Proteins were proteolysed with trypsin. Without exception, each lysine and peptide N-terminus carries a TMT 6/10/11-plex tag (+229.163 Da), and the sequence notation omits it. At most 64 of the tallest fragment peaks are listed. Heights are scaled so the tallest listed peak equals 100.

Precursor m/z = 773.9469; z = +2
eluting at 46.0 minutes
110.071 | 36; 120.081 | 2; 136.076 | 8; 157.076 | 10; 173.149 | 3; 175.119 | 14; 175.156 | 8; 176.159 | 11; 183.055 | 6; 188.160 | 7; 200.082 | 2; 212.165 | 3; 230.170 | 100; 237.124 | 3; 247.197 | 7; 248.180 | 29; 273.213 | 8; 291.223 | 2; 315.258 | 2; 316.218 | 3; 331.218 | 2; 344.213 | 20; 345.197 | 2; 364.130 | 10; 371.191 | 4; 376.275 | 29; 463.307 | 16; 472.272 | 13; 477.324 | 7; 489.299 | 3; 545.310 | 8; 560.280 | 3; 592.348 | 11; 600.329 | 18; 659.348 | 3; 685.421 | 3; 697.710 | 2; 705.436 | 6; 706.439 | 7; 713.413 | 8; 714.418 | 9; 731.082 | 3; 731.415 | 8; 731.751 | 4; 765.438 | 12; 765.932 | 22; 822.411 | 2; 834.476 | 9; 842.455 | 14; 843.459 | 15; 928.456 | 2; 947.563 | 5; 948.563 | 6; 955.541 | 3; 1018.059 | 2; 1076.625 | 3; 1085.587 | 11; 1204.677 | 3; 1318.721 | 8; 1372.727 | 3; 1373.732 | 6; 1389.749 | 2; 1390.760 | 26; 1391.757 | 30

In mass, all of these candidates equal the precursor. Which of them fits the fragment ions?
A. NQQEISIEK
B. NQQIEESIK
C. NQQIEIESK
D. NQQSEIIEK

Choose C, NQQIEIESK.

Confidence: 99%
Labelled peaks:
ion	m/z
tag ion	230.17
a1	316.22
b1	344.21
internal QIE	371.19
y1	376.28
y2	463.31
b2	472.27
y3	592.35
b3	600.33
a4	685.42
y4	705.44
b4	713.41
parent-NH3^2	765.44
y5	834.48
b5	842.46
b5 isotope	843.46
y6	947.56
y6 isotope	948.56
b6	955.54